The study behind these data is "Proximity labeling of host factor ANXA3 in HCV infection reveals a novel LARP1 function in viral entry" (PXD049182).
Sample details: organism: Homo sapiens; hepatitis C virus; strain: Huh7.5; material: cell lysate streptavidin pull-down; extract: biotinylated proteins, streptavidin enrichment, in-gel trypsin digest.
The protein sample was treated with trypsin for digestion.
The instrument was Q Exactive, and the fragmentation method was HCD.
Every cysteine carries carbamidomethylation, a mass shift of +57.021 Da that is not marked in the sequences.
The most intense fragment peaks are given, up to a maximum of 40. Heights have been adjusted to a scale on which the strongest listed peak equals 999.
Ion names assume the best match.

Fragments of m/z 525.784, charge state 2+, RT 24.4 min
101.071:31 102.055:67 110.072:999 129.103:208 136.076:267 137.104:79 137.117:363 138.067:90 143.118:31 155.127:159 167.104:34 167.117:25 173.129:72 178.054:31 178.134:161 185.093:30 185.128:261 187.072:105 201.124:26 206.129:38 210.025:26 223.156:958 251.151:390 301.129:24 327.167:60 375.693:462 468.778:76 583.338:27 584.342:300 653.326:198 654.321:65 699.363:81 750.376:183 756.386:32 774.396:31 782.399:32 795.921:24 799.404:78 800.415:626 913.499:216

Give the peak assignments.
185.128 [y(1)]; 584.342 [y(6)]; 699.363 [y(7)]; 800.415 [y(8)]; 913.499 [y(9)]; 251.151 [b(2)]; 167.117 [y(1)-H2O]; 782.399 [y(8)-H2O]; 223.156 [a(2)]; 110.072 [imm(H)]

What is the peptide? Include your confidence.
HITDSGLAAR[Label:13C(6)15N(4)]
Confidence: 0.99